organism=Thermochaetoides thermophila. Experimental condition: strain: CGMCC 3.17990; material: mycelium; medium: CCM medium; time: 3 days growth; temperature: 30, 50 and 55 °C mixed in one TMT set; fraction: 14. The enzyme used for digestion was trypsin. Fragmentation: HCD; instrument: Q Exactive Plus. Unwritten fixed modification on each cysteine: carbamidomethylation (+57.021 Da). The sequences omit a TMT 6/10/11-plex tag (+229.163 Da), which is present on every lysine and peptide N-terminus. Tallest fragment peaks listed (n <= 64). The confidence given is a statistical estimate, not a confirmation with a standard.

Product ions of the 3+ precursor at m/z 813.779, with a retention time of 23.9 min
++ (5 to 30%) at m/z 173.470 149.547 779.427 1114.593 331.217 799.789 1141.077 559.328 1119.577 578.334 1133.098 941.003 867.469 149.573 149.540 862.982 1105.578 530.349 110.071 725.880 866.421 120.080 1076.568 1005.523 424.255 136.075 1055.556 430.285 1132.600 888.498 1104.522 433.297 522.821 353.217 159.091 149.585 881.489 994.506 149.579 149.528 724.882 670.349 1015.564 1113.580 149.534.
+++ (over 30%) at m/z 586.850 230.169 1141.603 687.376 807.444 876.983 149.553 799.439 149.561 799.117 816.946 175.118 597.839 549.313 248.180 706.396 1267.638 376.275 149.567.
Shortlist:
1. TVQ(deam)FTPFTDQKPGTSGLR [99%]
Mods: deamidation on Q3
Chemical formula: C104[13C]8H177N25[15N]2O33
Monoisotopic mass: 2438.3211 Da
Matched intensity: 42%
Bond coverage: 10 of 17
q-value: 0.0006
Protein: Phosphoglucomutase (CTHT_0010310, G0S0K2)
Taxon: Chaetomium thermophilum
Observed mass: 2438.315 Da
Annotation:
| m/z | ion |
|---|---|
| 120.080 | immonium F |
| 175.118 | y1 |
| 230.169 | intact tag |
| 331.217 | b1 |
| 430.285 | b2 |
| 522.821 | y8++ |
| 559.328 | b3 |
| 578.334 | y9-NH3++ |
| 586.850 | y9++ |
| 670.349 | y7-NH3 |
| 687.376 | y7 |
| 706.396 | b4 |
| 807.444 | b5 |
| 816.946 | y13++ |
| 867.469 | y14++ |
| 876.983 | b11++ |
| 941.003 | y15++ |
| 1005.523 | y16++ |
| 1076.568 | b16++ |
| 1267.638 | b9 |